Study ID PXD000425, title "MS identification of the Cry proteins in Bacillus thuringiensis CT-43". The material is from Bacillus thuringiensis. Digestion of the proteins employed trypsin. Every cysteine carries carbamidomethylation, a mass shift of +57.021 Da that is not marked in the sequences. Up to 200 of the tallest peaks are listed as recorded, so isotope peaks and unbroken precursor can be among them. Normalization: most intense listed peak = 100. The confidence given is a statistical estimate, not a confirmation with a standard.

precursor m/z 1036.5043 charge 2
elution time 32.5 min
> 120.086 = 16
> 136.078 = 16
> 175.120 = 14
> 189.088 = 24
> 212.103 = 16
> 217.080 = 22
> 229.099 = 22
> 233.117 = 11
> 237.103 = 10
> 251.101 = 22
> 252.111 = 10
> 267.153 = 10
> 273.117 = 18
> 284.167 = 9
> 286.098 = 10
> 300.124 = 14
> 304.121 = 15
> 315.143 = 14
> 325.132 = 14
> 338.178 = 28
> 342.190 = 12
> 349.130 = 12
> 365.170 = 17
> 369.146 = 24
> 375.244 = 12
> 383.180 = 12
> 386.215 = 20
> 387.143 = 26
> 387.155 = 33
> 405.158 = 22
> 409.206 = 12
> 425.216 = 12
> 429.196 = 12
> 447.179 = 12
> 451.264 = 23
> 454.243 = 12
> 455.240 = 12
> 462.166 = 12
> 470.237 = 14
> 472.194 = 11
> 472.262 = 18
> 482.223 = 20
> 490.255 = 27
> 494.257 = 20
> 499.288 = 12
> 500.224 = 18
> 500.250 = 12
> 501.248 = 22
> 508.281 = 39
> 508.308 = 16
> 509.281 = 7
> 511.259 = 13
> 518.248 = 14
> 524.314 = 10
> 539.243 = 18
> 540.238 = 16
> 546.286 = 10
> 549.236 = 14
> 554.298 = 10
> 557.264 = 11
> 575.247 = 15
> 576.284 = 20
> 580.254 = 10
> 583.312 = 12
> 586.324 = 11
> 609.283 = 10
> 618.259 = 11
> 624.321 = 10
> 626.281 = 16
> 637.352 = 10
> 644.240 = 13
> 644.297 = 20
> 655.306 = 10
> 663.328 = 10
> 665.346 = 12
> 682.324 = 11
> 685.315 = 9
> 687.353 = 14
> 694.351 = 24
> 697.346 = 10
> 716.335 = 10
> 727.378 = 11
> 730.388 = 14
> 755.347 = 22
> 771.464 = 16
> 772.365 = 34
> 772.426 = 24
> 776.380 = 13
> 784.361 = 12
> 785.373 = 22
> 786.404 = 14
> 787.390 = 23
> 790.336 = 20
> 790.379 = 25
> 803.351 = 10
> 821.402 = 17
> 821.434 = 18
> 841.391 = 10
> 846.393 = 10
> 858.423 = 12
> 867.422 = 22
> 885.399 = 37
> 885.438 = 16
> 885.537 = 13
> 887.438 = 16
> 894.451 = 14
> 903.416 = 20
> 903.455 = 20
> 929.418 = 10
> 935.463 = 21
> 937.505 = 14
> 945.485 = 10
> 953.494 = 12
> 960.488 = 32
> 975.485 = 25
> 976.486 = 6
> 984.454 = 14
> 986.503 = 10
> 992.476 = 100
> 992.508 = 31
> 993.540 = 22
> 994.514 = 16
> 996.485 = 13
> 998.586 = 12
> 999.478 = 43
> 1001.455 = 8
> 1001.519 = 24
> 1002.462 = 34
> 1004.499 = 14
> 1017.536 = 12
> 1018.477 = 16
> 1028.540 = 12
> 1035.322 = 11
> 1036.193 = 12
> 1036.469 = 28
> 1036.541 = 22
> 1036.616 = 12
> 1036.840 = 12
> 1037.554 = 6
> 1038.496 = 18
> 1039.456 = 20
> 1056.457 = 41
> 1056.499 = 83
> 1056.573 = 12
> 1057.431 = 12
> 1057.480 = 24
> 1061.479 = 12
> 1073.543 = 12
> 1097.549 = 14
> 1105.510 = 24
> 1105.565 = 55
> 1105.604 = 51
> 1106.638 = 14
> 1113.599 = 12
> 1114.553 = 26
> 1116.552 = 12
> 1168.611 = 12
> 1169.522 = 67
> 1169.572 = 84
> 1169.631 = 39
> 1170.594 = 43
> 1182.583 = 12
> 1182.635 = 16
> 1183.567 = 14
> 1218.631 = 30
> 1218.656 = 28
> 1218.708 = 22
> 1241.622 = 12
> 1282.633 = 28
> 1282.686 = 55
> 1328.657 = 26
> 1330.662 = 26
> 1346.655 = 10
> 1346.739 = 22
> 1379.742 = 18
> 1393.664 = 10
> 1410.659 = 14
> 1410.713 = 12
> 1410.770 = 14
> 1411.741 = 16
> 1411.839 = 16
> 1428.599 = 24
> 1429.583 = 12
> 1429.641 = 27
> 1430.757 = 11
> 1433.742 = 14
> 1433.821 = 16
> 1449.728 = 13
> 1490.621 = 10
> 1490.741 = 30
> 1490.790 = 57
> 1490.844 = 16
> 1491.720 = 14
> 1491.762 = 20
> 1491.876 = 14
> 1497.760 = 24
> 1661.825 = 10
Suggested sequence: STDTLGSQILGNTM(+15.99)EGLYR
Match probability: 0.99
Modifications: oxidation on M14
Error: +2.3 ppm
Cleavages seen: 15 of 18
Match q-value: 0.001
Fragment matches:
992.476 → y9-CH4SO
1169.572 → y10
1056.499 → b11-NH3
999.478 → b10-NH3
1056.457 → y9
508.281 → y4
885.399 → y7
387.155 → b4-H2O
1218.631 → y11-CH4SO
1490.741 → y14-CH4SO
1282.633 → y11
338.178 → y2
189.088 → b2
1497.760 → y13
451.264 → y3
405.158 → b4
576.284 → y10-H2O^2+
644.297 → b7-H2O
1039.456 → y9-NH3
790.336 → b8
903.455 → b9
500.224 → b5-H2O
885.438 → b9-H2O
136.078 → immonium Y
175.120 → y1
518.248 → b5
984.454 → y18-NH3^2+
1004.499 → p-CH4SO^2+
784.361 → y6
1073.543 → b11
1410.713 → y12
1393.664 → y12-NH3
286.098 → b3-H2O
697.346 → y12-NH3^2+
509.281 → y4 13C